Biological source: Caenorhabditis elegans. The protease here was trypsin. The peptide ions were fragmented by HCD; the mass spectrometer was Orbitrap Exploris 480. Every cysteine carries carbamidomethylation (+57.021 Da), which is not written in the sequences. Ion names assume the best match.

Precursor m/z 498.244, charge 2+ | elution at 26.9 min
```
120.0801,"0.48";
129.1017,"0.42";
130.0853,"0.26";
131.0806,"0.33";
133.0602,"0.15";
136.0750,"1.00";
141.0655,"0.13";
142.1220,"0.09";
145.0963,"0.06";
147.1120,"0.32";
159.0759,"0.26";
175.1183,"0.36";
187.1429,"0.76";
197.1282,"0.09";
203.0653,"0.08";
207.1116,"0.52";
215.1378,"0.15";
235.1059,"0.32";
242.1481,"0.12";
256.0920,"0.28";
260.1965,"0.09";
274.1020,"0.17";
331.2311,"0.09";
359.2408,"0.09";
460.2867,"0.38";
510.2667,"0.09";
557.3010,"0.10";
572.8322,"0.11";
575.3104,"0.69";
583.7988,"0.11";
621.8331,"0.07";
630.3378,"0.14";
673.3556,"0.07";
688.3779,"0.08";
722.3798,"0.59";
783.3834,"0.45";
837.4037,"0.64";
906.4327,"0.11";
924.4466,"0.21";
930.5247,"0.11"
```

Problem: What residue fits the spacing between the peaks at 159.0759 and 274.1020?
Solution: Gap: 115.0261 | Match: aspartate (D) | Residue mass: 115.0269

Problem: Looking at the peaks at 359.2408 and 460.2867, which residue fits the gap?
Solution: They sit 101.0459 apart, and that matches threonine (T) (residue mass 101.0477).

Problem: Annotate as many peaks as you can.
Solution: 120.0801 -> Imm-F; 131.0806 -> a2; 141.0655 -> b2-H2O; 159.0759 -> b2; 175.1183 -> y1; 203.0653 -> SD internal; 256.0920 -> b3-H2O; 274.1020 -> b3; 359.2408 -> y3; 460.2867 -> y4; 557.3010 -> y5-H2O; 575.3104 -> y5; 722.3798 -> y6; 837.4037 -> y7; 906.4327 -> y8-H2O; 924.4466 -> y8

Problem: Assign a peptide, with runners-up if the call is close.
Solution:
1) ASDFDTALR (0.99)

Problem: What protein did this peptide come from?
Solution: Spastin homolog (spas-1, Q8MNV0), residues 481 to 489.

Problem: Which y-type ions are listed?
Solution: y1, y3, y4, y5, y6, y7 and y8.

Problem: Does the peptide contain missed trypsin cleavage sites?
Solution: No site was missed.

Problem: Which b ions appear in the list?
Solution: b2 and b3.